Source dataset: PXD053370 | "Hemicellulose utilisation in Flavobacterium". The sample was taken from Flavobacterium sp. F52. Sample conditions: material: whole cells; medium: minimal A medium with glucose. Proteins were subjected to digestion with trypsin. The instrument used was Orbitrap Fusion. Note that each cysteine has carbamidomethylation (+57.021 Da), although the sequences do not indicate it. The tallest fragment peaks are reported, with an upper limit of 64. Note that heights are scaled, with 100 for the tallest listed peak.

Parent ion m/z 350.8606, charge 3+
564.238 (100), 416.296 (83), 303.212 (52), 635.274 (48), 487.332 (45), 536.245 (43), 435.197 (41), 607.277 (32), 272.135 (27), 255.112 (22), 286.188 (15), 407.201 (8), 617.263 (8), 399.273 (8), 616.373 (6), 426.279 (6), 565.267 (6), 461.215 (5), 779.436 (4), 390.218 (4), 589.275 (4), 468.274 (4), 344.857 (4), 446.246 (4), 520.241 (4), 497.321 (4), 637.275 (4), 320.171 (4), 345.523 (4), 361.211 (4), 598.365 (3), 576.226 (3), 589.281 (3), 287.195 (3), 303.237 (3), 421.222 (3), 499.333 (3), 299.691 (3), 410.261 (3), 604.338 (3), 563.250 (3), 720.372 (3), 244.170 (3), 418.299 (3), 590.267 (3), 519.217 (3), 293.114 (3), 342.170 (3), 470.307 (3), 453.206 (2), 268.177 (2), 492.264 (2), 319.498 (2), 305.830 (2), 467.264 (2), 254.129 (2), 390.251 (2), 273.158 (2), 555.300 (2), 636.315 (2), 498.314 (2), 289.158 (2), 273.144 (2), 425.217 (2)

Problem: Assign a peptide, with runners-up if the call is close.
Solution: DRYEALKR - high

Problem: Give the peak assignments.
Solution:
y2	303.212
y3	416.296
y4	487.332
y4^2	244.170
y5	616.373
y6	779.436
y6^2	390.218
y7^2	468.274
b2	272.135
b3	435.197
b4	564.238
b5	635.274
y2-NH3	286.188
y3-NH3	399.273
y4-NH3	470.307
y5-H2O	598.365
b5-H2O	617.263
a3	407.201
a4	536.245
a5	607.277
precursor-H2O^3	344.857
internal YE	293.114
internal RY	320.171

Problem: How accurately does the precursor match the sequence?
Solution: Error in ppm: -1.7 (calculated m/z 350.8612).

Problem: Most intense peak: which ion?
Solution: The peak at m/z 564.238 is assigned to b4, which represents the first 4 residues (DRYE), charge 1+.

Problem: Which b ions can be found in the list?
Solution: b2, b3, b4 and b5.